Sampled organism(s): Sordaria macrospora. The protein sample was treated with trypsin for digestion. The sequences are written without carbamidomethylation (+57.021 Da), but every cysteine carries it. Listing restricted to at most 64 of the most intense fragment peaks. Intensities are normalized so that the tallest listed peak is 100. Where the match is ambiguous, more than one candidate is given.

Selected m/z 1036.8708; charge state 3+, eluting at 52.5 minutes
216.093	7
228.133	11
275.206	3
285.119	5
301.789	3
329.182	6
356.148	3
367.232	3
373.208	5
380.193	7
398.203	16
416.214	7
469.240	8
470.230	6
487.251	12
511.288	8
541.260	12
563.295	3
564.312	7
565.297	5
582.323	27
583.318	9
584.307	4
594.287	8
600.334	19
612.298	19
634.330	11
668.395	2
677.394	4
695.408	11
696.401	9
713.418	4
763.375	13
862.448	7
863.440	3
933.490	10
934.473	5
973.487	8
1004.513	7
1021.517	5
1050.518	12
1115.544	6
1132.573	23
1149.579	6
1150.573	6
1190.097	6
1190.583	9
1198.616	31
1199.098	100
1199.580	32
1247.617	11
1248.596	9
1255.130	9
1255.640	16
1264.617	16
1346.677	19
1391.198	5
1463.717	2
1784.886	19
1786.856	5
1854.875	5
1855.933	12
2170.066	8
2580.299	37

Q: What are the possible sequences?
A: INTSIAIPEEGKAPNNIVDQAAVEACQKK
Confidence: 99%
Lower-ranked matches: none in contention

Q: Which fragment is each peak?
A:
| m/z | ion |
|---|---|
| 228.133 | b2 |
| 275.206 | y2 |
| 329.182 | b3 |
| 356.148 | PEE internal |
| 373.208 | TSIA internal |
| 398.203 | b4-H2O |
| 416.214 | b4 |
| 511.288 | b5-H2O |
| 541.260 | PEEGK internal |
| 563.295 | y4 |
| 582.323 | b6-H2O |
| 583.318 | b6-NH3 |
| 600.334 | b6 |
| 612.298 | PEEGKA internal |
| 634.330 | y5 |
| 695.408 | b7-H2O |
| 696.401 | b7-NH3 |
| 713.418 | b7 |
| 763.375 | y6 |
| 862.448 | y7 |
| 933.490 | y8 |
| 1004.513 | y9 |
| 1115.544 | y10-NH3 |
| 1132.573 | y10 |
| 1190.097 | y22-NH3^2 |
| 1198.616 | y22^2 |
| 1247.617 | y11 |
| 1255.130 | y23^2 |
| 1255.640 | y23^2 13C |
| 1346.677 | y12 |
| 1784.886 | y16 |
| 1855.933 | y17 |
| 2170.066 | y20 |
| 2580.299 | y24 |

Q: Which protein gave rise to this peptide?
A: Histone acetyltransferase type B catalytic subunit (SMACR_08892, A0A8S9A613), residues 313 to 341.

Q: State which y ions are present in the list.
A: y2, y4, y5, y6, y7, y8, y9, y10, y11, y12, y16, y17, y20, y22, y23 and y24.

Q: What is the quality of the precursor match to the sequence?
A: Calculated m/z 1036.8713 implies an error of -0.5 ppm.